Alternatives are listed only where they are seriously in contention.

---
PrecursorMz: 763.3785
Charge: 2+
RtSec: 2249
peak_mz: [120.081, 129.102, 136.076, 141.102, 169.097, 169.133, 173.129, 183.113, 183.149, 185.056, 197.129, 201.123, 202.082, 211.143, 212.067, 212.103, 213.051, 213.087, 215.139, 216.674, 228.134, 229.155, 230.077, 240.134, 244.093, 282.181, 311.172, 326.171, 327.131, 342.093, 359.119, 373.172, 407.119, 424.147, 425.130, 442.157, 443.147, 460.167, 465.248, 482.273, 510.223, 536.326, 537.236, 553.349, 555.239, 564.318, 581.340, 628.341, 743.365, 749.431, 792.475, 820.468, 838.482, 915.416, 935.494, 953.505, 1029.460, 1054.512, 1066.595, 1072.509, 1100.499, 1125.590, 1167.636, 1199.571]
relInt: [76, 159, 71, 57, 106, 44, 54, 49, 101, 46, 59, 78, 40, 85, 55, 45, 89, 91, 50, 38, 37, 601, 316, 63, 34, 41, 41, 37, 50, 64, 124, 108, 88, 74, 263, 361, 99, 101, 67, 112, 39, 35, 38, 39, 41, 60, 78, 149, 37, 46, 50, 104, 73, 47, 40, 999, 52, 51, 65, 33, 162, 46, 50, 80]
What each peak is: 373.172 [y4], 628.341 [y6], 743.365 [y7], 953.505 [y9], 1066.595 [y10], 1167.636 [y11], 230.077 [b2], 359.119 [b3], 460.167 [b4], 1054.512 [b9], 935.494 [y9-H2O], 212.067 [b2-H2O], 213.051 [b2-NH3], 342.093 [b3-NH3], 442.157 [b4-H2O], 555.239 [b5-H2O], 202.082 [a2], 141.102 [internal PA-CO], 169.097 [internal PA], 169.133 [internal VP-CO], 183.149 [internal IP-CO], 197.129 [internal VP], 211.143 [internal IP], 215.139 [internal TI], 240.134 [internal PAA], 244.093 [internal NE], 326.171 [internal PLD], 482.273 [internal PLDR], 581.340 [internal PLDRV]
Proposed peptides:
1. DNETIPLDRVPAAD [very strong]
Explained intensity: 54% | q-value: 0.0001 | Cleavage: one end was not made by the enzyme | Stretches of unproven order: D1-N2, P6-L7, P11-D14

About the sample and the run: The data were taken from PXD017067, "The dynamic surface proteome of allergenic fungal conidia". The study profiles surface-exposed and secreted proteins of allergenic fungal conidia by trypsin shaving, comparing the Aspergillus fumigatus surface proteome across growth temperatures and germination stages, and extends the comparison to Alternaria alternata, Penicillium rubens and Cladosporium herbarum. Conditions of this sample: organism: Alternaria alternata; material: resting conidia. Enzymatic digestion was performed using trypsin. The instrument used was Q Exactive.